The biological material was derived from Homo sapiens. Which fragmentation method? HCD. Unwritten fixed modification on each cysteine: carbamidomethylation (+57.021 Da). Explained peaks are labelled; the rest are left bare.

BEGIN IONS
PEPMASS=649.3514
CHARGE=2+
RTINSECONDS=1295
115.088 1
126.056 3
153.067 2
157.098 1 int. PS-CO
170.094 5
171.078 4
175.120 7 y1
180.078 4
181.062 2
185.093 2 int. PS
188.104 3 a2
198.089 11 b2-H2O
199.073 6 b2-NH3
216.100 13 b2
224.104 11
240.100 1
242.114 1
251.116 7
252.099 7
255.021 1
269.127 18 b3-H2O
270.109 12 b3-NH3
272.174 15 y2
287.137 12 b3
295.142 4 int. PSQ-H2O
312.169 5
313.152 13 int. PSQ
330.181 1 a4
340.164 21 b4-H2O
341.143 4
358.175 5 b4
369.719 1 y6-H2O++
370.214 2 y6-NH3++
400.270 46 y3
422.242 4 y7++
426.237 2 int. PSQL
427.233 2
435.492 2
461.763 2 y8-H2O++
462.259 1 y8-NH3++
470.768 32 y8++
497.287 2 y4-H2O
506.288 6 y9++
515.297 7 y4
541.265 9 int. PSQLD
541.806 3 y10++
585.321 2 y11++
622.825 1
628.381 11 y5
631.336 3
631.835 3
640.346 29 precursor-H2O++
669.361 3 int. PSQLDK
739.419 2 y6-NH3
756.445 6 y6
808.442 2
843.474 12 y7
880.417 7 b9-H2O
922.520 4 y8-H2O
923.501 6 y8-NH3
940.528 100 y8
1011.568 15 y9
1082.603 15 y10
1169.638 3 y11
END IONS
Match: QSAAPSQLDKPR, probability 99%
Molecular formula: C54H92N18O19
Monoisotopic mass: 1296.6786 Da
Precursor mass error: +7.4 ppm
Bond coverage: 11 of 11